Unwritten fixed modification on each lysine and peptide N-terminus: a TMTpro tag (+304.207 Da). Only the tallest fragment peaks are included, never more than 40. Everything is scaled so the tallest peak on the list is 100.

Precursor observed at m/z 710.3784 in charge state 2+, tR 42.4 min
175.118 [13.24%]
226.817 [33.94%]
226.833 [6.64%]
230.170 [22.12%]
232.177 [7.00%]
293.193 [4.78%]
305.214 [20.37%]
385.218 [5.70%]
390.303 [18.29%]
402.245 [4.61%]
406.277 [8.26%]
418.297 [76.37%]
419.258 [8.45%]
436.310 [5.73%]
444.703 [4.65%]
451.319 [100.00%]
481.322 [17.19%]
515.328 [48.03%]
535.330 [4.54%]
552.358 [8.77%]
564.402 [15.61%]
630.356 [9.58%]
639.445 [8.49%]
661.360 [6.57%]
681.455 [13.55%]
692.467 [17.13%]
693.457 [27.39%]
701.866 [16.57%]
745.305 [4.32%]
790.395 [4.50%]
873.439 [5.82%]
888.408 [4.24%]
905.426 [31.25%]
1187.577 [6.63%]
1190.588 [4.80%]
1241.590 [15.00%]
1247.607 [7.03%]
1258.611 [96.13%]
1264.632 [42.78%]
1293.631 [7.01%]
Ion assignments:
175.118 → y1
402.245 → y3
515.328 → y4
630.356 → y5
873.439 → y7
419.258 → b1
661.360 → b3
790.395 → b4
905.426 → b5
385.218 → y3-NH3
888.408 → b5-NH3
701.866 → precursor-NH3(2+)
305.214 → tag ion
Possible sequences:
#1 NQNEDLNLR (0.99)
Modifications: only the fixed ones | Chemical formula: C52[13C]7H99N17[15N]2O21 | Intensity explained: 23% | Bonds covered: 7 of 8 | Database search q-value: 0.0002

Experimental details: The sample was obtained from Bdellovibrio bacteriovorus HD100. Experimental condition: strain: HD100 and K-12 MG1655; material: cell pellet; genotype: wild type; medium: Ca/HEPES buffer. Digested with trypsin. Source instrument: Orbitrap Fusion Lumos.